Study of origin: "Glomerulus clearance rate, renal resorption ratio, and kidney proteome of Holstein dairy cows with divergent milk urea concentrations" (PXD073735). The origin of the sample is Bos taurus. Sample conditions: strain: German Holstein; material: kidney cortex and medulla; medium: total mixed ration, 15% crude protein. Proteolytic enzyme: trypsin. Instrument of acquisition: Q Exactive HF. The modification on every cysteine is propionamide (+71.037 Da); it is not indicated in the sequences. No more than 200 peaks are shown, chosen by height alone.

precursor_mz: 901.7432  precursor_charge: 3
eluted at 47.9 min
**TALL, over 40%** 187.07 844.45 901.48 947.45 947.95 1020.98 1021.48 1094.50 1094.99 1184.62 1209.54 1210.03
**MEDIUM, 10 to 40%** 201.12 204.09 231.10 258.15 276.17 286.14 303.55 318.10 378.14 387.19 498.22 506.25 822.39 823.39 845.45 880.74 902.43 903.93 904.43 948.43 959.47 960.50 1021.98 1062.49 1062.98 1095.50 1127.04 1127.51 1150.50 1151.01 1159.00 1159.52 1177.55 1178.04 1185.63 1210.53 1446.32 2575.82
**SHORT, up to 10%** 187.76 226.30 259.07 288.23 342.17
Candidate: GEVTEM(+15.99)FSYEESNPKDPAAVTETR
Certainty: 99%
Other candidates: none in contention
PTMs: oxidation on M6; Elemental formula: C114H175N29O45S; Precursor error: +2.2 ppm; Bonds covered: 13 of 23; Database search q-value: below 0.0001; Neutral mass: 2702.208 Da
Labelled peaks:
1020.98 y18(2+)
844.45 y8
1021.48 y18(2+) M+1
947.45 y17(2+)
947.95 y17(2+) M+1
187.07 b2
1209.54 y21(2+)
1094.50 y19(2+)
1094.99 y19(2+) M+1
1210.03 y21(2+) M+1
1184.62 y11
903.93 y16(2+)
1159.00 y20(2+)
1062.49 y19-64(2+)
1210.53 y21(2+) M+2
286.14 b3
904.43 y16(2+) M+1
387.19 b4
276.17 y2
1021.98 y18(2+) M+2
1095.50 y19(2+) M+2
959.47 y9
201.12 int(VT)
1185.63 y11 M+1
822.39 y15(2+)
378.14 int(TEM(+15.99))
506.25 y4
498.22 b5-18
231.10 int(TE)
1150.50 y20-17(2+)
1151.01 y20-17(2+) M+1
258.15 a3